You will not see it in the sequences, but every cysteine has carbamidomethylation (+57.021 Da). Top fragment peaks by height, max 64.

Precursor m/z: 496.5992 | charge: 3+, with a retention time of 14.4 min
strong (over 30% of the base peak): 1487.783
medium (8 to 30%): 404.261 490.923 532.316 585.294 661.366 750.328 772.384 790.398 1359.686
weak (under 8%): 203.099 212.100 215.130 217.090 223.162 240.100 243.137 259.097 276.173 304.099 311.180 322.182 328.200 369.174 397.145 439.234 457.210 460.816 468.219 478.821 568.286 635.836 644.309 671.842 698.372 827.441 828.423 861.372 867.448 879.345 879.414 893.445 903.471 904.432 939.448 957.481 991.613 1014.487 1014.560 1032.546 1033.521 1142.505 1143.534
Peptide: KAQQELEEQTRK (prob. 99%)
Formula: C61H106N20O23
Calculated monoisotopic mass: 1486.7740 Da
Mass error: +1.2 ppm
Bonds covered: 8 of 11
Fragment annotation: y3 = 404.261, y4 = 532.316, y5 = 661.366, y6 = 790.398, y8 = 1032.546, y11 = 1359.686, b3 = 328.200, b5 = 585.294, b6 = 698.372, b7 = 827.441, y5-H2O²⁺ = 322.182, y6-H2O = 772.384, y11-NH3²⁺ = 671.842, b4-NH3 = 439.234, b8-NH3 = 939.448, precursor-NH3³⁺ = 490.923, precursor = 1487.783

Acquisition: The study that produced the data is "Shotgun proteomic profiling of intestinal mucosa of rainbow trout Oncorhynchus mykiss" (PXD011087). Sample source (organism): Oncorhynchus mykiss. Experimental condition: material: posterior intestinal mucosa; treatment: Yersinia ruckeri biotype 2 (A7959-11) bath exposure; time: 3 days post exposure; extract: FASP tryptic digest. The digestion used trypsin. Mass spectrometer used: TripleTOF 5600.